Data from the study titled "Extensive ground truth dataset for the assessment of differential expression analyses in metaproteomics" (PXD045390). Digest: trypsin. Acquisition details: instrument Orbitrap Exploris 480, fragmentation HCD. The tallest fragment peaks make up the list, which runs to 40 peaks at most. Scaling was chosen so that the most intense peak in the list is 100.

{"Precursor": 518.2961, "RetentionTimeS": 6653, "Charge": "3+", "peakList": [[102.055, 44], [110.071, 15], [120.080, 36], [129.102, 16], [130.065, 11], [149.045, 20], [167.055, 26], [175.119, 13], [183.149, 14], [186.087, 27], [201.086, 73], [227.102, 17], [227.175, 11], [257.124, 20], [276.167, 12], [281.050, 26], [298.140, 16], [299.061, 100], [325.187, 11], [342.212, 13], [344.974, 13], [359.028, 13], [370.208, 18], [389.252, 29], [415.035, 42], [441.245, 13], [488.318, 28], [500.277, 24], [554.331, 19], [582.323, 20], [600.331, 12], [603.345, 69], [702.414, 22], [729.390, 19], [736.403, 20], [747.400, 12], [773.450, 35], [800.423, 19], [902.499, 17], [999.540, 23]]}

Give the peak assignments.
175.12 y1 +R, 276.17 y2 +T, 389.25 y3 +L, 488.32 y4 +V, 603.35 y5 +D, 702.41 y6 +V, 773.45 y7 +A, 902.50 y8 +E, 999.54 y9 +P, 500.28 y9^2+, 186.09 b3 +GGA, 257.12 b4 +A, 370.21 b5 +L, 554.33 b7 +LA, 342.21 a5, 298.14 int. APE, 102.06 E immonium

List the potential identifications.
GGAALLAPEAVDVLTR, probability 0.99

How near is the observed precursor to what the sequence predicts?
The error is +2.8 ppm, given a calculated m/z of 518.2946.

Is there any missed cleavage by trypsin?
Count: 0.

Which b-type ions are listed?
b3, b4, b5 and b7.

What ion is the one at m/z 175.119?
The peak at m/z 175.119 belongs to y1, i.e. the last residue (R), charge 1+.